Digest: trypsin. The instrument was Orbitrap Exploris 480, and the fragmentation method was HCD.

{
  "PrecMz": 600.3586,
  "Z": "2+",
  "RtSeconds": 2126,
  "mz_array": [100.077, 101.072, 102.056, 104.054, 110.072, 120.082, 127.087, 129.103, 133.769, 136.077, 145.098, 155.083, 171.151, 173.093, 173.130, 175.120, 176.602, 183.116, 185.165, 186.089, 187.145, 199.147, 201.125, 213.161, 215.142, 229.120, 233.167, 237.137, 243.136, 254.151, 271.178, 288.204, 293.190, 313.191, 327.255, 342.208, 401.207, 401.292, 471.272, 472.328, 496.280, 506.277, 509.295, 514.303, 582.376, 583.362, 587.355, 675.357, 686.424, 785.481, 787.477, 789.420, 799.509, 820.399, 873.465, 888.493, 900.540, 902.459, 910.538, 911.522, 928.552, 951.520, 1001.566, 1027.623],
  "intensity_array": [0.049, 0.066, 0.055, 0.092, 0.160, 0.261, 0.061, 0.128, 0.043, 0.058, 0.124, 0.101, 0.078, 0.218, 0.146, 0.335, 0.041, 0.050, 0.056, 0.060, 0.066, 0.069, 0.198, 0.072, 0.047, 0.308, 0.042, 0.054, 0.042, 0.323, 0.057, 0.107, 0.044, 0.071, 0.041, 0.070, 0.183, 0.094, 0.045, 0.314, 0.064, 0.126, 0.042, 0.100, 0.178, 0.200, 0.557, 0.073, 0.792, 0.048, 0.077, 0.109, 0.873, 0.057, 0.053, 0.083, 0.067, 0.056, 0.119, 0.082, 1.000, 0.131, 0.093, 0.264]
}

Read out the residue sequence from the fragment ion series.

The precursor at m/z 600.3586 with charge 2+ has a neutral mass of 1198.703 Da.

The y series goes from the C-terminus, and its starting value is water plus a proton (19.018):
y1 175.120: +156.102 = R
y2 288.204: +113.084 = L/I
y3 401.292: +113.088 = L/I
y4 472.328: +71.036 = A
y5 587.355: +115.027 = D
y6 686.424: +99.069 = V
y7 799.509: +113.085 = L/I
y8 928.552: +129.043 = E
y9 1027.623: +99.071 = V
Whole peptide (MH+) minus the last y ion: 172.09 = a mass that would fit A + T

b series, N-terminal end first, starting from the mass of a proton (1.007):
b2 173.093: +172.086 = a mass that would fit A + T
b4 401.207: +228.114 = a mass that would fit D + L/I, or E + V

Combined: <172.086>VELVDALLR. These steps give only the mass of each gap. Each L may be isoleucine.

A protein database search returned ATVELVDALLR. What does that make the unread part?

AT weighs 172.085, for the gap of 172.086.
Whole peptide: calculated 1198.692 Da, measured 1198.703.

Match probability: 99%
Explained peaks: 102.056 E immonium | 145.098 a2 | 155.083 b2-H2O | 173.093 b2 | 173.130 TV-CO internal | 175.120 y1 | 183.116 TV-H2O internal | 185.165 LV-CO internal | 201.125 TV internal | 213.161 LV internal | 215.142 EL-CO internal | 229.120 VE internal | 243.136 EL internal | 254.151 b3-H2O | 271.178 y2-NH3 | 288.204 y2 | 401.207 b4 | 401.292 y3 | 472.328 y4 | 496.280 b5-H2O | 587.355 y5 | 686.424 y6 | 799.509 y7 | 910.538 y8-H2O | 911.522 y8-NH3 | 928.552 y8 | 1027.623 y9